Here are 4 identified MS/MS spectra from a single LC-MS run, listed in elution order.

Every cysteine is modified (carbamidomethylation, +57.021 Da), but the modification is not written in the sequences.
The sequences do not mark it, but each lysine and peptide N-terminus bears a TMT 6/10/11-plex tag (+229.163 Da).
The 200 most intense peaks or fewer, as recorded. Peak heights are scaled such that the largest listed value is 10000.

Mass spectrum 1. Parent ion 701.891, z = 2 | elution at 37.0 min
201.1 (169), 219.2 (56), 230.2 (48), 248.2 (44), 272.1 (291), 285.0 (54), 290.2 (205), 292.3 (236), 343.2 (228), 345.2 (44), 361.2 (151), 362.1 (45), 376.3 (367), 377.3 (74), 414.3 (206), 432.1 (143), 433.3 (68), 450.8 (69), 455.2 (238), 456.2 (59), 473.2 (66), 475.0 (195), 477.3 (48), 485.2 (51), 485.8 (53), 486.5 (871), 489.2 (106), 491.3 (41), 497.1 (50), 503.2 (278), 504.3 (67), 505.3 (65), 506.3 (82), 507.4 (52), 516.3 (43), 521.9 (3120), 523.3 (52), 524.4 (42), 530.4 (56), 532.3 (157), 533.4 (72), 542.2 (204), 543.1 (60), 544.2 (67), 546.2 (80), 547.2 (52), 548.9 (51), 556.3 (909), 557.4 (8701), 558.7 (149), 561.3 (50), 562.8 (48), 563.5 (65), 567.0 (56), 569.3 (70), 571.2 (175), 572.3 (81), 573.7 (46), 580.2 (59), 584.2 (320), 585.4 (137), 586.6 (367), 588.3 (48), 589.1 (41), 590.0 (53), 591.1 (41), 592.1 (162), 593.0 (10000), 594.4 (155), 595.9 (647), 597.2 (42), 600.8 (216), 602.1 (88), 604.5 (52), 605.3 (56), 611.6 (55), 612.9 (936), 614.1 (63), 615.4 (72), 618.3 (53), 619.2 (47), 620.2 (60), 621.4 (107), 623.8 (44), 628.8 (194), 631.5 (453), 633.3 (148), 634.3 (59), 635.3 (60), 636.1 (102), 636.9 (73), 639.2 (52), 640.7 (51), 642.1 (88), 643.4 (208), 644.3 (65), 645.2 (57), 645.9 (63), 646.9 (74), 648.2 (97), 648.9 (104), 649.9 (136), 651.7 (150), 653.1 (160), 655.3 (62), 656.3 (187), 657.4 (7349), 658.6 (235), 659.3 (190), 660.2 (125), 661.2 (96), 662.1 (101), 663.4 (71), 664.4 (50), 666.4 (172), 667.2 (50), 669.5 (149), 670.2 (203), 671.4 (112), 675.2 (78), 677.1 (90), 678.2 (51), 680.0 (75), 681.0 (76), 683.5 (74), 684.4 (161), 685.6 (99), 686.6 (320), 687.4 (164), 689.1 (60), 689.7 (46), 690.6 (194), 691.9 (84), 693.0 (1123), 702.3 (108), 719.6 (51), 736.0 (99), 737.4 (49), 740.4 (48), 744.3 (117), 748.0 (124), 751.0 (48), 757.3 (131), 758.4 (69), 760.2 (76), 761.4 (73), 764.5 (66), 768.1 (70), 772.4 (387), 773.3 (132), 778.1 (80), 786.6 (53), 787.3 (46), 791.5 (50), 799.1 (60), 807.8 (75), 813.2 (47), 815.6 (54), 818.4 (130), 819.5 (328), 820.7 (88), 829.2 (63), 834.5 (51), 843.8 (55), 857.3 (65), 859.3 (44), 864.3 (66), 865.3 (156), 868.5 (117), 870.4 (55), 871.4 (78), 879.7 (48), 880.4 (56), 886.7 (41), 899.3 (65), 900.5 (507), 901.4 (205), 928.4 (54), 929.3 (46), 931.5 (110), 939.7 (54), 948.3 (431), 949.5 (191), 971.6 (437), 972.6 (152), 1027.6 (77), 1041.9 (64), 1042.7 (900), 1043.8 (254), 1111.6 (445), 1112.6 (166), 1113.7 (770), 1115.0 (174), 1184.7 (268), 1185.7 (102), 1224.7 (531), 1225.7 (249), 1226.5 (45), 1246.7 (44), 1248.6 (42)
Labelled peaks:
m/z 290.2: y3 +AEA
m/z 503.2: y6 +AAA
m/z 772.4: b5
m/z 900.5: b6 +Q
m/z 971.6: b7 +A
m/z 1042.7: b8 +A
m/z 1113.7: b9 +A
m/z 1184.7: b10 +A
m/z 272.1: y3-H2O
m/z 343.2: y4-H2O
m/z 414.3: y5-H2O
m/z 693.0: parent-H2O++
m/z 504.3: y6 M+1
m/z 773.3: b5 M+1
m/z 901.4: b6 M+1
m/z 972.6: b7 M+1
m/z 1043.8: b8 M+1
m/z 1185.7: b10 M+1
Proposed peptides:
1) STQLLQAAAAEA (highly likely)
Elemental formula: C57[13C]4H104N15[15N]O21 | Explained intensity: 11% | Bond coverage: 6 of 11 | Termini: one end was not made by the enzyme

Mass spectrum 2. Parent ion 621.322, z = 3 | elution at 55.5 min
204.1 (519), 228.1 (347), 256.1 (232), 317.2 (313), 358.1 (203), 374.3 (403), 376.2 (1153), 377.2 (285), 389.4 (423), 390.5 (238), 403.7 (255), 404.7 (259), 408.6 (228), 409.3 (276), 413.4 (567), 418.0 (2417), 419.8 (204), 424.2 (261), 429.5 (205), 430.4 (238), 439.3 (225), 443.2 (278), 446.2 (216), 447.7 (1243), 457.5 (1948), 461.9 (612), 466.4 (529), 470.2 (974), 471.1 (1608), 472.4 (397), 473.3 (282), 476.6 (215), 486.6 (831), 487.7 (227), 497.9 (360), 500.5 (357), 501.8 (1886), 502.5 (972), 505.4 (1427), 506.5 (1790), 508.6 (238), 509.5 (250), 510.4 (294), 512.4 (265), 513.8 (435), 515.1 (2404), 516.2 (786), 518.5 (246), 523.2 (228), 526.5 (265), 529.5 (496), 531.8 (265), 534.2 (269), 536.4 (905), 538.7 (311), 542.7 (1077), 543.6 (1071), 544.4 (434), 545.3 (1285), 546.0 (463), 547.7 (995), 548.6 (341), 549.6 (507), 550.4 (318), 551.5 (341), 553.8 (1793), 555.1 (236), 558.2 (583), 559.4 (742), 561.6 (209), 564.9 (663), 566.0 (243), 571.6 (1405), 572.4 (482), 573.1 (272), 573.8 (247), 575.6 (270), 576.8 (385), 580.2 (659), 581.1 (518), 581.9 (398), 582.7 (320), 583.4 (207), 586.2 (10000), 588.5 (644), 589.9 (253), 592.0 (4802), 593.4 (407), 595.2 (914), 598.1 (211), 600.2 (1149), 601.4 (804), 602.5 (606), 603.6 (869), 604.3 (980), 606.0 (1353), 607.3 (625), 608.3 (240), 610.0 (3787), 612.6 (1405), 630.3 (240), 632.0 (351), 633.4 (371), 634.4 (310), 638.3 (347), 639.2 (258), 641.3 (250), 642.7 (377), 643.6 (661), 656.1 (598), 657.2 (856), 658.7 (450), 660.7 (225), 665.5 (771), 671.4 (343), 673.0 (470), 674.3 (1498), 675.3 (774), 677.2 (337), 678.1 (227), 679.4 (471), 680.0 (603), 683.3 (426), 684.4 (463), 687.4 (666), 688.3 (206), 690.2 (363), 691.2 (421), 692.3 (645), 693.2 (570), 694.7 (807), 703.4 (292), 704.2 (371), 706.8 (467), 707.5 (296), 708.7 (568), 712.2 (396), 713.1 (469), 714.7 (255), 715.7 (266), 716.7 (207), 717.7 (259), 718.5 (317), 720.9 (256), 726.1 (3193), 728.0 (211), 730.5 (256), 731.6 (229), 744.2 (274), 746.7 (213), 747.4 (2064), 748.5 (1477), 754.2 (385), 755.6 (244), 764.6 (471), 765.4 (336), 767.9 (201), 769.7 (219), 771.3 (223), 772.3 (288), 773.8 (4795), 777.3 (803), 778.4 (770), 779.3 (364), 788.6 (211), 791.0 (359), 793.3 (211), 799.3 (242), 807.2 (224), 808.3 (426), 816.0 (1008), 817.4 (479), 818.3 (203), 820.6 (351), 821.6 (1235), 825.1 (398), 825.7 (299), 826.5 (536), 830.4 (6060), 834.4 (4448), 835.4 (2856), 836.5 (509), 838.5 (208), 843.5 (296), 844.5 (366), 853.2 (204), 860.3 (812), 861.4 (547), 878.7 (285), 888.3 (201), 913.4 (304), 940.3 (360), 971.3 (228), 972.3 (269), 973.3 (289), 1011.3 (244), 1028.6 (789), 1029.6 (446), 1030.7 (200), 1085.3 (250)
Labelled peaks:
m/z 204.1: y2 +NA
m/z 317.2: y3 +L
m/z 674.3: y6 +DNQ
m/z 860.3: y8 +SV
m/z 600.2: b4
m/z 747.4: b5 +F
m/z 834.4: b6 +S
m/z 501.8: b8++ +PA
m/z 545.3: b9++ +S
m/z 595.2: b10++ +V
m/z 773.8: b13++ +DNQ
m/z 830.4: b14++ +L
m/z 657.2: y6-NH3
m/z 536.4: b9-H2O++
m/z 675.3: y6 M+1
m/z 835.4: b6 M+1
m/z 861.4: y8 M+1
Proposed peptides:
1) IADAFSPASVDNQLNA (almost certain)
Elemental formula: C78[13C]4H129N20[15N]O28 | Explained intensity: 22% | Bond coverage: 8 of 15 | Termini: one end was not made by the enzyme

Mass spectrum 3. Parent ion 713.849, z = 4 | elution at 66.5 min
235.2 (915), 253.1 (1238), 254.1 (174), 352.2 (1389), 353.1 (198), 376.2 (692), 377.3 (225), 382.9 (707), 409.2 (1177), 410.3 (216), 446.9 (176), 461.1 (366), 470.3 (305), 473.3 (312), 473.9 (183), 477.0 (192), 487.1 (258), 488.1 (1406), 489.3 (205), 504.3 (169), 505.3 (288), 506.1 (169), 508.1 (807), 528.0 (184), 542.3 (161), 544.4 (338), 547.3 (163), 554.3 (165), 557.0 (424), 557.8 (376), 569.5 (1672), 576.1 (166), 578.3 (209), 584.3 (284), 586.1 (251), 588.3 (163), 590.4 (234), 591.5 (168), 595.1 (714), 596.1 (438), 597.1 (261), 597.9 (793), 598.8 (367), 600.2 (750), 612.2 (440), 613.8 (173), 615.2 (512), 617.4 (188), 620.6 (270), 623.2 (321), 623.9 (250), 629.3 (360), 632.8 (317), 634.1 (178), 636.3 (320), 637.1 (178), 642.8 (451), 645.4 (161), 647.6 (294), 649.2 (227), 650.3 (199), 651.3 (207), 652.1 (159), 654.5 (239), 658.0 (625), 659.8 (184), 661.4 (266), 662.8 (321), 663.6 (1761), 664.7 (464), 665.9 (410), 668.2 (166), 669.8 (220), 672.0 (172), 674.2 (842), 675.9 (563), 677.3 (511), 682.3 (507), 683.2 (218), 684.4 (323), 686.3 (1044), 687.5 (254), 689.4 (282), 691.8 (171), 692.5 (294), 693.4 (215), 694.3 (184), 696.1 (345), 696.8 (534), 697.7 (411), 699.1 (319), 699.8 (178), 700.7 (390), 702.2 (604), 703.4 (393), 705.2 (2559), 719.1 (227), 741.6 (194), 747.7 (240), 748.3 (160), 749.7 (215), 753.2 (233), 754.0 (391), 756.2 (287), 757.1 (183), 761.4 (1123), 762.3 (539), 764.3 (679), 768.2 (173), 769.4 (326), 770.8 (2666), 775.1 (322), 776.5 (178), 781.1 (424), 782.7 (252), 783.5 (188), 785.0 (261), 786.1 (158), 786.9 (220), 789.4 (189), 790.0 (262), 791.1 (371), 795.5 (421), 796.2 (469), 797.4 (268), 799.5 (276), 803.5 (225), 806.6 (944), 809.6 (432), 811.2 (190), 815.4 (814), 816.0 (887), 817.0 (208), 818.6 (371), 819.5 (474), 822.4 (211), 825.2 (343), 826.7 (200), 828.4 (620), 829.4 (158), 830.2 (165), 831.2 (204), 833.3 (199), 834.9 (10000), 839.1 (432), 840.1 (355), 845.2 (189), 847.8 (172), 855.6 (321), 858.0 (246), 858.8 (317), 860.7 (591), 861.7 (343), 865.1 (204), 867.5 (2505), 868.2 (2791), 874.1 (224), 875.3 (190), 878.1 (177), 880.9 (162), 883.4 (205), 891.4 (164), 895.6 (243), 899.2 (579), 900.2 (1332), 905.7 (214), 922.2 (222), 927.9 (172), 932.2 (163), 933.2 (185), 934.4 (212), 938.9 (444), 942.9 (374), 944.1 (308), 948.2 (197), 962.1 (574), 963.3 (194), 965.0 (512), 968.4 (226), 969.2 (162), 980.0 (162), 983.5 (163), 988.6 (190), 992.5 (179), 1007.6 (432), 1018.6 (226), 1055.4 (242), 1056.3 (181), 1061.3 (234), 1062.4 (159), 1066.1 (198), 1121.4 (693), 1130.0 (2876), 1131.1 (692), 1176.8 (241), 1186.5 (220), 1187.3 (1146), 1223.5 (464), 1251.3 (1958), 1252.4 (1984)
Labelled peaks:
m/z 253.1: y2 +PH
m/z 352.2: y3 +V
m/z 409.2: y4 +G
m/z 968.4: y8
m/z 1055.4: y9 +S
m/z 651.3: b4
m/z 488.1: b7++ +LPL
m/z 569.5: b8++ +Y
m/z 663.6: b10++ +GM
m/z 770.8: b12++ +TI
m/z 834.9: b13++ +E
m/z 1130.0: b18++
m/z 1251.3: b20++ +WG
m/z 235.2: y2-H2O
m/z 761.4: b12-H2O++
m/z 705.2: b11-H2O++ or y12-H2O++
m/z 353.1: y3 M+1
m/z 410.3: y4 M+1
m/z 1056.3: y9 M+1
Proposed peptides:
1) VHGQLPLYGMTIEESEDEWGVPH (almost certain)
Elemental formula: C125[13C]4H191N30[15N]O40S | Explained intensity: 33% | Bond coverage: 12 of 22 | Termini: one end was not made by the enzyme

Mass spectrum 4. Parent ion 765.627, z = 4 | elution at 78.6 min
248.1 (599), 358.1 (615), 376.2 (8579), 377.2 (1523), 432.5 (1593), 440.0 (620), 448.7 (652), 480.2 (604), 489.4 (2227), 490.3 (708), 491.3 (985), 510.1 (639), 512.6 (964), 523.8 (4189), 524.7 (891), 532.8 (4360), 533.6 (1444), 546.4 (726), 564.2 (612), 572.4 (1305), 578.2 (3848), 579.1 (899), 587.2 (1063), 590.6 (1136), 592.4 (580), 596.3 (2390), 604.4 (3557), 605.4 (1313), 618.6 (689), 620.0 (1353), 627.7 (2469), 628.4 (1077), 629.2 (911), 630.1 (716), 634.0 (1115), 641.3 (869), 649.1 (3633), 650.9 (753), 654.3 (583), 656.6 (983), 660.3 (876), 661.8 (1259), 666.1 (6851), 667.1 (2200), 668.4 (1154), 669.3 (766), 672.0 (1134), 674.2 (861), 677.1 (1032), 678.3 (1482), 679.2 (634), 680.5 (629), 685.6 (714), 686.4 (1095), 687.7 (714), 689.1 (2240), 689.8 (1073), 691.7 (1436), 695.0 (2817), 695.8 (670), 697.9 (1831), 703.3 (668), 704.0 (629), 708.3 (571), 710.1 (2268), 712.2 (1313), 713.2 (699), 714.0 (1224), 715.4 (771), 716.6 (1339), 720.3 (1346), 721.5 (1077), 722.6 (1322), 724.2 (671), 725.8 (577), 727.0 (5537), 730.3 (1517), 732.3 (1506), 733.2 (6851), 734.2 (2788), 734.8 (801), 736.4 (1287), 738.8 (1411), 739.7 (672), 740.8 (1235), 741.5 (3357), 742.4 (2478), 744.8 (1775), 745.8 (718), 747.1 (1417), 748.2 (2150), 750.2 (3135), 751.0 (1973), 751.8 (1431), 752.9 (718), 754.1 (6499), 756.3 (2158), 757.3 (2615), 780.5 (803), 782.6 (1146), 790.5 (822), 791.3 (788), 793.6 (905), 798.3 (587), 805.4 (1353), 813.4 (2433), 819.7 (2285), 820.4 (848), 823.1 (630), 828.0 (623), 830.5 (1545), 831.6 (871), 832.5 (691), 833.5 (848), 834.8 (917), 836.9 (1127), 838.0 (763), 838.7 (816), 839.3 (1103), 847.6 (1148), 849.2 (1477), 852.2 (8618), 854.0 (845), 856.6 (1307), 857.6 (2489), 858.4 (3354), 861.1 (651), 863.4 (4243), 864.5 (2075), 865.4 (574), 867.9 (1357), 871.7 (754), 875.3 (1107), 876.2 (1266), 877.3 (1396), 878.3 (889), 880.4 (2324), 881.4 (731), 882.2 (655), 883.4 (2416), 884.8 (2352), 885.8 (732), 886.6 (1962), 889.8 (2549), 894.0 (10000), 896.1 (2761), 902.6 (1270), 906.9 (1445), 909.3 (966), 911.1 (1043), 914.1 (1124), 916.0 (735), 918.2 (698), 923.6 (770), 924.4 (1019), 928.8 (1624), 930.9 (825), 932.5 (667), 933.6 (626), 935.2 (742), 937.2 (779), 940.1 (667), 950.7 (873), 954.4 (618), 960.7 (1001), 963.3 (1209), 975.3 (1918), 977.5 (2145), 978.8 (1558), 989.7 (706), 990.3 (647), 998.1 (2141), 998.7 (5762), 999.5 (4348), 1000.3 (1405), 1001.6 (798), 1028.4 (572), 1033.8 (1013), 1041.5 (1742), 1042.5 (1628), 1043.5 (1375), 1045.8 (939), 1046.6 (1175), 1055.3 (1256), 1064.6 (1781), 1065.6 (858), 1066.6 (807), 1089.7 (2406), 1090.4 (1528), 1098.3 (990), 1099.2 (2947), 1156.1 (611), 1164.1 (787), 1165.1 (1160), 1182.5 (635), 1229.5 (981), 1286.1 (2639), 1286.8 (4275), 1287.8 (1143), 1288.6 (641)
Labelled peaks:
m/z 376.2: y1 +K
m/z 489.4: y2 +I
m/z 604.4: y3 +D
m/z 733.2: y4 +E
m/z 998.7: y15++
m/z 750.2: b4
m/z 863.4: b5 +L
m/z 977.5: b6 +N
m/z 1064.6: b7 +S
m/z 998.1: b15++
m/z 1286.1: b20++
m/z 715.4: y4-H2O
m/z 377.2: y1 M+1
m/z 490.3: y2 M+1
m/z 605.4: y3 M+1
m/z 734.2: y4 M+1
Proposed peptides:
1) LDEYLNSPLPDEIDENSMEDIK + a sodium ion in place of a proton (+21.982 Da) (site open) (highly likely)

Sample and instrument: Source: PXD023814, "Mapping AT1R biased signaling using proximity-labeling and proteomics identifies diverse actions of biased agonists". Species of origin: Homo sapiens. Conditions of this sample: material: cells (streptavidin-enriched proximity-labeled proteins); genotype: doxycycline-inducible AT1R-APEX overexpression; extract: biotin-streptavidin enrichment; method: TMT multiplexed labeling, Orbitrap. The peptides come from proteins digested with trypsin. Note that fragmentation was by CID. Fragment tolerance: 0.5 m/z.